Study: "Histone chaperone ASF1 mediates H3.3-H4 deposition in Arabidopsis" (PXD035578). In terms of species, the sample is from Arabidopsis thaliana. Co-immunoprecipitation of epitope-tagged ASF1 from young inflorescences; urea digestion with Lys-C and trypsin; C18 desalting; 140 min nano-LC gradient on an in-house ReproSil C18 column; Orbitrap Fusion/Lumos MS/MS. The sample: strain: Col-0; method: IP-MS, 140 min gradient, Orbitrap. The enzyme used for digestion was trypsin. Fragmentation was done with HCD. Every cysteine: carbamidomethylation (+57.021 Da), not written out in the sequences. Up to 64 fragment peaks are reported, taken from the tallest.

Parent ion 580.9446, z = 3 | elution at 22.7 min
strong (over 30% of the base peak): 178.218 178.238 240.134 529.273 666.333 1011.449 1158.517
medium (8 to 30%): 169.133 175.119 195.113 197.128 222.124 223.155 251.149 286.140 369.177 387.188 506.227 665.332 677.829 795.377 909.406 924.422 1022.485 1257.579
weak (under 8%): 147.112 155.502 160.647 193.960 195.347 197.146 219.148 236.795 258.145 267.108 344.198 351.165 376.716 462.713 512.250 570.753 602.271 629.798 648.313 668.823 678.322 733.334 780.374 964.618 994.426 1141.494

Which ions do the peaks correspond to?
m/z 169.133: int PV-CO
m/z 175.119: y(1)+
m/z 197.128: int PV
m/z 240.134: b(2)-H2O+
m/z 258.145: b(2)+
m/z 267.108: int EH
m/z 344.198: int PVF
m/z 369.177: b(3)-H2O+
m/z 387.188: b(3)+
m/z 462.713: y(7)++
m/z 506.227: y(8)++
m/z 512.250: y(4)-NH3+
m/z 529.273: y(4)+
m/z 570.753: y(9)-H2O++
m/z 666.333: y(5)+
m/z 668.823: y(11)-H2O++
m/z 677.829: y(11)++
m/z 733.334: y(12)-H2O++
m/z 795.377: y(6)+
m/z 924.422: y(7)+
m/z 994.426: y(8)-NH3+
m/z 1011.449: y(8)+
m/z 1141.494: y(9)-NH3+
m/z 1158.517: y(9)+
m/z 1257.579: y(10)+

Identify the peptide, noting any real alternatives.
EKEPVFSEEHPQER 99%

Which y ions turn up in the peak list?
y1, y4, y5, y6, y7, y8, y9, y10 and y11.

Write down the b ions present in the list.
b2 and b3.

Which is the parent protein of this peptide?
Calcineurin-binding protein 1 (CABIN1, F4JV59), residues 324 to 337 (shared; other genes: 3).

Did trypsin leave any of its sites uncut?
Yes; the enzyme missed 1, after K2.